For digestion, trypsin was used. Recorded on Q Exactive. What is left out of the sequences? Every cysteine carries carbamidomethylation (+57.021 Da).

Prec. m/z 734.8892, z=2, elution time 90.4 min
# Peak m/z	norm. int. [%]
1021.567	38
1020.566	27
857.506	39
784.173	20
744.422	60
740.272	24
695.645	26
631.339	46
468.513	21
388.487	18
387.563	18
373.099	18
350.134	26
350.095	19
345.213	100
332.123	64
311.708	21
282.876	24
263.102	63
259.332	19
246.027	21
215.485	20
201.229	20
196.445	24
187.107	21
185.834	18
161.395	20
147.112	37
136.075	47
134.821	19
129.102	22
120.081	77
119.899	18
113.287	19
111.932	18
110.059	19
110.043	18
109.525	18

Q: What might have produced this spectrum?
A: FDSVYLLASQPTK - 0.99

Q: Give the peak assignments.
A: 345.213 is y3+; 120.081 is imm F; 332.123 is b3-H2O+; 263.102 is b2+; 744.422 is y7+; 136.075 is imm Y; 631.339 is y6+; 857.506 is y8+; 147.112 is y1+; 1020.566 is y9+; 350.134 is b3+; 129.102 is y1-H2O+; 187.107 is int(SV)

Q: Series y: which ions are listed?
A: y1, y3, y6, y7, y8 and y9.